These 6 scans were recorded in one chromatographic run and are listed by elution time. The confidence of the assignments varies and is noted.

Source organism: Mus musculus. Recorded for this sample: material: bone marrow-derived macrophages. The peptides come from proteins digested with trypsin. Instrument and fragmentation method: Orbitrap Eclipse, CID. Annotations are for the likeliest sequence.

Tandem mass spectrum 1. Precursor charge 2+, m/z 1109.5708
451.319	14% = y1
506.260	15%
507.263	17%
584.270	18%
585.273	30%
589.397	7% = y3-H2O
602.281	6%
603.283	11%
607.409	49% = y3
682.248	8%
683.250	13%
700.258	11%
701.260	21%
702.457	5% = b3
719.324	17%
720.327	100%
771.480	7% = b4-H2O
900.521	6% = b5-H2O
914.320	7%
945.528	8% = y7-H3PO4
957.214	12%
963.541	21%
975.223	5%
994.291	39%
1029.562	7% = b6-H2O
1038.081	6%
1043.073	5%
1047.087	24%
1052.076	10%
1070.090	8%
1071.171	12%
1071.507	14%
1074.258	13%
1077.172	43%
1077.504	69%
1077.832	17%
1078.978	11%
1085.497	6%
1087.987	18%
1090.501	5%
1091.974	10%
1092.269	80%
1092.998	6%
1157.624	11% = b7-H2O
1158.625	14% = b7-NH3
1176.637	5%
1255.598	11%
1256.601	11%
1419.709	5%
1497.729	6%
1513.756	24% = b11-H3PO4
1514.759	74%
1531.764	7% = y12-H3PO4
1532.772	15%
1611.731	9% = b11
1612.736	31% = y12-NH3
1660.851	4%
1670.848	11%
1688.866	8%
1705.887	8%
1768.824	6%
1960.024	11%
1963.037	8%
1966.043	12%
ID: [TMTpro]-RQLSEEQPS[Phospho]GN[Deamidated]GVK[TMTpro] (prob. 0.45)

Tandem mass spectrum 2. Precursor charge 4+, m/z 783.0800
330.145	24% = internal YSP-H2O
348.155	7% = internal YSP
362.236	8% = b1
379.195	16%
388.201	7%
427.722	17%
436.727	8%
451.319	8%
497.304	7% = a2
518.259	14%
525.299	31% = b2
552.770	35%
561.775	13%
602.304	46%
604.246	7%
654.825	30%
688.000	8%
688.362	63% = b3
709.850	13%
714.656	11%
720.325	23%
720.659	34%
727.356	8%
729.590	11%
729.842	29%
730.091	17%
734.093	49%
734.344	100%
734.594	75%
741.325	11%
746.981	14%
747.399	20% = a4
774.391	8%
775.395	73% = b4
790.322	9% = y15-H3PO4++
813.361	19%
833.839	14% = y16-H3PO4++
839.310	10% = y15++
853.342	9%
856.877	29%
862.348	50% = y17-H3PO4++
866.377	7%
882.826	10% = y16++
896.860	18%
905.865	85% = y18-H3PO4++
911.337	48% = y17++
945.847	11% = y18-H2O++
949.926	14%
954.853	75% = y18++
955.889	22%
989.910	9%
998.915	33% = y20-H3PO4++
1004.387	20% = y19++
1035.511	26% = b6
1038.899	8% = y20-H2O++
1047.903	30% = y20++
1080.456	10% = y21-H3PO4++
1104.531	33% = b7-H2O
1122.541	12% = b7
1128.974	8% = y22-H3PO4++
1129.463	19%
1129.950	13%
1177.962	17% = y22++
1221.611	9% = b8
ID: [TMTpro]-GYYSPYSVSGSGS[Phospho]TAGS[Phospho]RTGSRTGS[Phospho]R (prob. 0.20) or [TMTpro]-GYYSPYSVSGSGS[Phospho]TAGS[Phospho]RTGS[Phospho]RTGSR (prob. 0.15) or [TMTpro]-GYYSPYSVSGSGSTAGS[Phospho]RT[Phospho]GSRTGS[Phospho]R (prob. 0.10) or [TMTpro]-GYYSPYSVSGSGS[Phospho]TAGSRT[Phospho]GSRTGS[Phospho]R (prob. 0.10)
Too few site-determining ions to place the modification firmly.

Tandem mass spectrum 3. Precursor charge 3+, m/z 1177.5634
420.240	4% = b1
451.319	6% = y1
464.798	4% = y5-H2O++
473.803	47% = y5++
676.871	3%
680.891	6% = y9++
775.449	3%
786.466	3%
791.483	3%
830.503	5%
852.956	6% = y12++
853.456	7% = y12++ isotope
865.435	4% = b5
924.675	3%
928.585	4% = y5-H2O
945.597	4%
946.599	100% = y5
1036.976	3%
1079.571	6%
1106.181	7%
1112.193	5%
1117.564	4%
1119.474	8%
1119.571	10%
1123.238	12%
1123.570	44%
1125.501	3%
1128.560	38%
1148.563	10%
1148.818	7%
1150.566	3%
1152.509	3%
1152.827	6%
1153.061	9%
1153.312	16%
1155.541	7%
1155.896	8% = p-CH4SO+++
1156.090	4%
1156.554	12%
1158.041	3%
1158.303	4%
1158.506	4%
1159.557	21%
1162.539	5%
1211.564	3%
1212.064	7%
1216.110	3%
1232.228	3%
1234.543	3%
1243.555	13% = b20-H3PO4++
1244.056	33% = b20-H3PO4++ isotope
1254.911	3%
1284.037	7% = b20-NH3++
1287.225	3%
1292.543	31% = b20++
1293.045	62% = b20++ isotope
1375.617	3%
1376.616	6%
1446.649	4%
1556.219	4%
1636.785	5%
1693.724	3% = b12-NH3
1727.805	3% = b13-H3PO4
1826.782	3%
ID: [TMTpro]-DAQM[Oxidation]VHS[Phospho]NALNEDTQDELGDPRLEK[TMTpro] isolated at M+1 (prob. 0.85)
Molecular formula: C131[13C]14H236N37[15N]4O56PS | Explained intensity: 51% | Backbone bonds with an ion: 6 of 24 | Protein: Alpha-2-macroglobulin receptor-associated protein (Lrpap1, P55302) | Taxon: Mus musculus | Residues the ladder does not order: A2-V5, H6-D13, T14-D16, E17-D20, P21-E24

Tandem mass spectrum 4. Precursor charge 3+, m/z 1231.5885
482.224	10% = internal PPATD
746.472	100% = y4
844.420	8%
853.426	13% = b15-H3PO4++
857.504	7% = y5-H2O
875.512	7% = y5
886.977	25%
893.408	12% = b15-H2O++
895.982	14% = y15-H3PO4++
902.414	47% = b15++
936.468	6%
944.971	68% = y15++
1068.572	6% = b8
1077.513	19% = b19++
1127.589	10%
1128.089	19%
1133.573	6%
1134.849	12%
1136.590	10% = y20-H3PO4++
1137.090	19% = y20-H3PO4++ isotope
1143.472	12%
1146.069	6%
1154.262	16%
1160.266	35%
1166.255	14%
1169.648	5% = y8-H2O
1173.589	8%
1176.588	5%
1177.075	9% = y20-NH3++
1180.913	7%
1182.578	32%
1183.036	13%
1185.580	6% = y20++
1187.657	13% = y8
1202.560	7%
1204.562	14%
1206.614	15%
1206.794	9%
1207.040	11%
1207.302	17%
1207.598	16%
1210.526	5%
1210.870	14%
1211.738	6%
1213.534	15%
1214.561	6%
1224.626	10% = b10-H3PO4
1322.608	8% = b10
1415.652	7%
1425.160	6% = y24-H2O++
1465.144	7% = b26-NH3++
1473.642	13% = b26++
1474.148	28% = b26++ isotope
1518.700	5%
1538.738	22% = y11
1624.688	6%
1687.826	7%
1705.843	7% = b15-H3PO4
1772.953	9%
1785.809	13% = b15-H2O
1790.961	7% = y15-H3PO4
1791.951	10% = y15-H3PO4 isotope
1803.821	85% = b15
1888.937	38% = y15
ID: [TMTpro]-YGGSVGSRSS[Phospho]PPATDPGPVPSS[Phospho]PSQEPPTK[TMTpro] isolated at M+1 (prob. 0.45) or [TMTpro]-YGGSVGSRS[Phospho]SPPATDPGPVPSS[Phospho]PSQEPPTK[TMTpro] isolated at M+1 (prob. 0.05)
Too few site-determining ions to place the modification firmly.

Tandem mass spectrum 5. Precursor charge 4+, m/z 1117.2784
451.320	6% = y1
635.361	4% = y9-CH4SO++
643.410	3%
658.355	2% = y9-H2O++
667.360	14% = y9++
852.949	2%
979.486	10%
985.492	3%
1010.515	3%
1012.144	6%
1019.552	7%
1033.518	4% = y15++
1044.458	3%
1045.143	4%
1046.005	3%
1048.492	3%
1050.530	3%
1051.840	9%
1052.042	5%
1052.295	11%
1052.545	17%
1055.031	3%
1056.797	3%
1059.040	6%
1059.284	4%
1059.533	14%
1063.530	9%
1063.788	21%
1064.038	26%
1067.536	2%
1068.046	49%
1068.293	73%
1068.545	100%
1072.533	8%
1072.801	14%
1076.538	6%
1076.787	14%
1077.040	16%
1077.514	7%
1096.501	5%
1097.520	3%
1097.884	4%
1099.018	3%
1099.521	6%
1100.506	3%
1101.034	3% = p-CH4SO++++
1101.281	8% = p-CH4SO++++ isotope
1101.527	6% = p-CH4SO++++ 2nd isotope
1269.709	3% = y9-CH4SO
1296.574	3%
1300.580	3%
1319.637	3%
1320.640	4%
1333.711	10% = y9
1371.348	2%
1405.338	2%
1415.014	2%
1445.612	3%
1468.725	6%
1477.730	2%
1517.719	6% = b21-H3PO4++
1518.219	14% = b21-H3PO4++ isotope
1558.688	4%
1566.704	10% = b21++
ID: [TMTpro]-ALS[Phospho]EEK[TMTpro]EEES[Phospho]GEEALPYRNSDPM[Oxidation]IGTHTEK[TMTpro] isolated at M+1 (prob. 0.30) or [TMTpro]-ALS[Phospho]EEK[TMTpro]EEESGEEALPYRNS[Phospho]DPM[Oxidation]IGTHTEK[TMTpro] isolated at M+1 (prob. 0.10) or [TMTpro]-ALSEEK[TMTpro]EEES[Phospho]GEEALPYRNS[Phospho]DPM[Oxidation]IGTHTEK[TMTpro] isolated at M+1 (prob. 0.10)
Too few site-determining ions to place the modification firmly.

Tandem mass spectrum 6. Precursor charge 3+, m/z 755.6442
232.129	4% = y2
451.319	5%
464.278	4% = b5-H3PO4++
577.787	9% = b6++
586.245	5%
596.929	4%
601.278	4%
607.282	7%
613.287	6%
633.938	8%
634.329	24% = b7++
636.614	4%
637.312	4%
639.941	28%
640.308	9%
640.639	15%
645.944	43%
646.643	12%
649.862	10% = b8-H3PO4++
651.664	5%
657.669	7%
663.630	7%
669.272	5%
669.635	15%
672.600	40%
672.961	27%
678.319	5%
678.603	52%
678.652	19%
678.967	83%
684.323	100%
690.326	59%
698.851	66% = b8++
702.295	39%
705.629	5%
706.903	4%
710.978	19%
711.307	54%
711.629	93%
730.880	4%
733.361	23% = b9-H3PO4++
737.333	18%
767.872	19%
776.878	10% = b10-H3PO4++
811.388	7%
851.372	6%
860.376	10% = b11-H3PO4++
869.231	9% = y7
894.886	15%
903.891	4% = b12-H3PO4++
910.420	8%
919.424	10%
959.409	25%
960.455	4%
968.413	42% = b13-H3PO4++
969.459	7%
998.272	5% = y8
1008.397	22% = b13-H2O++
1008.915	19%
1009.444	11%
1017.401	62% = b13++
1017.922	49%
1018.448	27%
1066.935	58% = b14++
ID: [TMTpro]-FRIS[Phospho]HELES[Phospho]SS[Phospho]SEVN (prob. 0.55) or [TMTpro]-FRIS[Phospho]HELES[Phospho]SSS[Phospho]EVN (prob. 0.20) or [TMTpro]-FRIS[Phospho]HELES[Phospho]S[Phospho]SSEVN (prob. 0.10)
Too few site-determining ions to place the modification firmly.
Protein: Osteopontin (Spp1, P10923) | Taxon: Mus musculus